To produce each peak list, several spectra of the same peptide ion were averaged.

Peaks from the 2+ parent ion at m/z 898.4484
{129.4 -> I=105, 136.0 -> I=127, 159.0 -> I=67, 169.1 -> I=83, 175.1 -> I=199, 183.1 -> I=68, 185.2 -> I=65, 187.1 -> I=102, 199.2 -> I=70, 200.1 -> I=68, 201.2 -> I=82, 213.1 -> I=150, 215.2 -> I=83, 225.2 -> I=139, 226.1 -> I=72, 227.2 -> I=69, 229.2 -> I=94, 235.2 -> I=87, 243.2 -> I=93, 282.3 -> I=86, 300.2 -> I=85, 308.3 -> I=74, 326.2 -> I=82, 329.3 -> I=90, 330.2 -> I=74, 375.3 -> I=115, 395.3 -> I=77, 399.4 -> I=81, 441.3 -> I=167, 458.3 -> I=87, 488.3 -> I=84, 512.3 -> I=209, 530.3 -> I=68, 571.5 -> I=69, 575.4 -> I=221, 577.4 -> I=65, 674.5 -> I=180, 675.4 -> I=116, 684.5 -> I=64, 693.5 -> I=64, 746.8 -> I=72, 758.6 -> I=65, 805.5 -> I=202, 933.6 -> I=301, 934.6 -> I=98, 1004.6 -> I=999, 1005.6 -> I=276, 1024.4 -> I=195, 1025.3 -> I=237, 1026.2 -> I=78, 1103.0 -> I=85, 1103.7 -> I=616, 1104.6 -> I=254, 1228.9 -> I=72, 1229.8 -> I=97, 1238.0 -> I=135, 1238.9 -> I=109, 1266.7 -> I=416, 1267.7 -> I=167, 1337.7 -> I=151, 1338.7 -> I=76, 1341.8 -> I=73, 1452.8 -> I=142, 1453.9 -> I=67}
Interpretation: ETLDAYVAQMVSLAER [almost certain, 99%]
Chemical formula: C77H126N20O27S; Calculated mass: 1794.8822 Da; Backbone bonds with an ion: 12 of 15
Matched peaks:
175.1,y1
375.3,y3
488.3,y4
575.4,y5
674.5,y6
805.5,y7
933.6,y8
1004.6,y9
1103.7,y10
1266.7,y11
1337.7,y12
1452.8,y13
530.3,b5
693.5,b6
458.3,y8-H2O++
213.1,b2-H2O
326.2,b3-H2O
441.3,b4-H2O
512.3,b5-H2O
934.6,y8 isotope
1005.6,y9 isotope
1104.6,y10 isotope
1267.7,y11 isotope
1338.7,y12 isotope
1453.9,y13 isotope

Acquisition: The biological material was derived from Zea mays. Ions fragmented via HCD. Fragment tolerance: 0.5 m/z.